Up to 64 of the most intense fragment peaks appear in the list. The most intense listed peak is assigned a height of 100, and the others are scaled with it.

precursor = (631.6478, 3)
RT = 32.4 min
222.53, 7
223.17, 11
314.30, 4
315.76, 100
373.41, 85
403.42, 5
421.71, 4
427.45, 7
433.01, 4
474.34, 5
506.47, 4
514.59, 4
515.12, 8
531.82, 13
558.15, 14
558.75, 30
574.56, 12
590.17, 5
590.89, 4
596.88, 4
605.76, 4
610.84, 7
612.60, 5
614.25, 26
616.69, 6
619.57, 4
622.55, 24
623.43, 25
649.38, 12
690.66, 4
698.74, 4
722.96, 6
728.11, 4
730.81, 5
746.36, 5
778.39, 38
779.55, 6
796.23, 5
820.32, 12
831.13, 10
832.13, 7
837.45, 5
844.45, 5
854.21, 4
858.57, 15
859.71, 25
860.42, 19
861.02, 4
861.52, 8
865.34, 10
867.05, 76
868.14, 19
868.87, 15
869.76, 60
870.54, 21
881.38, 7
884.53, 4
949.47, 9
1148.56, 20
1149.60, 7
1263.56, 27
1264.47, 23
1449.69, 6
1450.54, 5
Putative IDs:
* (+304.21)-QSEESPADDGELRR, probability 99%
Elemental formula: C70[13C]7H126N22[15N]2O31
Calculated mass: 1891.9196 Da
Matched intensity: 49%
Backbone bonds with an ion: 9 of 13
Source protein: Transcriptional regulator ATRX (Atrx, Q61687)
Taxon: Mus musculus
Observed mass: 1891.922 Da
Order not shown by the fragments: S2-E3, P6-A7, G10-E11, L12-R13
Fragment ions: 315.76 y5^2+, 373.41 y6^2+ +D, 860.42 y7 +D, 558.75 y10^2+ +SPA, 730.81 y13^2+ +SEE, 649.38 b3 +(+304.21)-QSE, 778.39 b4 +E, 865.34 b5 +S, 1148.56 b8 +PAD, 574.56 b8^2+, 1263.56 b9 +D, 1449.69 b11 +GE, 859.71 b13^2+ +LR, 421.71 y7-H2O^2+, 837.45 a5, 614.25 y11-NH3^2+ or y11-H2O^2+, 779.55 b4 isotope, 1149.60 b8 isotope, 1264.47 b9 isotope, 1450.54 b11 isotope

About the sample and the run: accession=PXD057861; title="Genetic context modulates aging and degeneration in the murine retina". Taxon: Mus musculus. Protease for the digest: trypsin. Instrument and fragmentation method: Orbitrap Eclipse, CID. Fragment m/z values are accurate only to about 0.5.